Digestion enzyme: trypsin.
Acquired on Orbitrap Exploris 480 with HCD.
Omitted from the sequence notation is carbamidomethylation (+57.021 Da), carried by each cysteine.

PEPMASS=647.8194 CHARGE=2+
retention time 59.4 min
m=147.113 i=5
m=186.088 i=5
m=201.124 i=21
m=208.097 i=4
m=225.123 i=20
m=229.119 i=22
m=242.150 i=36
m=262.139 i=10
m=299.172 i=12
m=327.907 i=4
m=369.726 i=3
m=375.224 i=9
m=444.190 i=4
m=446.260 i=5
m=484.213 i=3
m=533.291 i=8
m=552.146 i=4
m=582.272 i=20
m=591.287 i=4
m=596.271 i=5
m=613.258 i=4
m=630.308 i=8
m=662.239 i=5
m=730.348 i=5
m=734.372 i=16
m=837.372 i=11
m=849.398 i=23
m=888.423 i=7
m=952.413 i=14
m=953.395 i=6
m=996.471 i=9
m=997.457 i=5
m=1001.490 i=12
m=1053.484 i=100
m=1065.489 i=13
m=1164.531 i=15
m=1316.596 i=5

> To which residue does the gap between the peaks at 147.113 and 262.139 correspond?
The gap comes to 115.026. The residue that fits is aspartate (D), residue mass 115.027.

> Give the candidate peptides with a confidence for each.
LQGFDSNSALDK
Posterior probability: 99%
Alternatives: nothing close

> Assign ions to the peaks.
mz,ion
147.113,y1
186.088,QG internal
201.124,LD-CO internal
225.123,b2-NH3
229.119,LD internal
242.150,b2
262.139,y2
299.172,b3
375.224,y3
446.260,y4
533.291,y5
582.272,y11-H2O(2+)
630.308,y6-NH3
734.372,y7
849.398,y8
996.471,y9
1053.484,y10
1164.531,y11-NH3

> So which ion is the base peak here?
The ion y10 gives the peak at m/z 1053.484; it corresponds to the last 10 residues (GFDSNSALDK), charge 1+.

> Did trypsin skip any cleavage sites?
The peptide contains none.

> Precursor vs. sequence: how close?
With a calculated m/z of 647.8173, the error comes to +3.2 ppm.

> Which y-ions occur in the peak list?
y1, y2, y3, y4, y5, y7, y8, y9 and y10.